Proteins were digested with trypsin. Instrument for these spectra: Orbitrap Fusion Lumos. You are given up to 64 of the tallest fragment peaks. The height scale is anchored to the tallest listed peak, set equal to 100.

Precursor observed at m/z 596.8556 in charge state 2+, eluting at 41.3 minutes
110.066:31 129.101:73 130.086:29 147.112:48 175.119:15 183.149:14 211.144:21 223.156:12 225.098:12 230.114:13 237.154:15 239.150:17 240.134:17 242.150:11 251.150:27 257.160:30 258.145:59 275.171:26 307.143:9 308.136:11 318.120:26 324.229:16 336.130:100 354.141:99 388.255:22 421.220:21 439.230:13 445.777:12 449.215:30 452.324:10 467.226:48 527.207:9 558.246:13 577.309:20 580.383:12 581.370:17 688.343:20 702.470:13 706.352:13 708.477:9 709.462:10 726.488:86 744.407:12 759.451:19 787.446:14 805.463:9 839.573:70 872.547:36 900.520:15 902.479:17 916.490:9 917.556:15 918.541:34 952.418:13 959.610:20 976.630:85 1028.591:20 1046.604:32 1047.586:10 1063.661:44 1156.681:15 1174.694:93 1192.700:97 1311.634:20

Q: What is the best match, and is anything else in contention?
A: ESHLKPLLQK 0.99

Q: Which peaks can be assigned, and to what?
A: 129.101 [y_1-H2O+], 130.086 [y_1-NH3+], 147.112 [y_1+], 183.149 [PL-CO internal], 211.144 [PL internal], 223.156 [HL-CO internal], 225.098 [SH internal], 242.150 [LQ internal], 251.150 [HL internal], 257.160 [y_2-H2O+], 258.145 [y_2-NH3+], 275.171 [y_2+], 324.229 [PLL internal], 336.130 [b_3-H2O+], 354.141 [b_3+], 388.255 [y_3+], 439.230 [a_4+], 449.215 [b_4-H2O+], 452.324 [LKPL internal], 467.226 [b_4+], 577.309 [b_5-H2O+], 581.370 [y_5-NH3+], 709.462 [y_6-NH3+], 726.488 [y_6+], 787.446 [b_7-H2O+], 805.463 [b_7+], 839.573 [y_7+], 918.541 [b_8+], 959.610 [y_8-NH3+], 976.630 [y_8+], 1028.591 [b_9-H2O+], 1046.604 [b_9+], 1063.661 [y_9+], 1192.700 [precursor+]

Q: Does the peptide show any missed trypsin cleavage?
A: It has none.

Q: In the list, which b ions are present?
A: b3, b4, b7, b8 and b9.

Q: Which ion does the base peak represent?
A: The ion b_3-H2O+ accounts for m/z 336.130: the first 3 residues (ESH), charge 1+ after loss of water.

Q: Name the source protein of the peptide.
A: 4a-hydroxytetrahydrobiopterin dehydratase (g.10047, A0A1B6EHD1, Cuerna arida), residues 57 to 66; number of other genes with the same peptide: 1.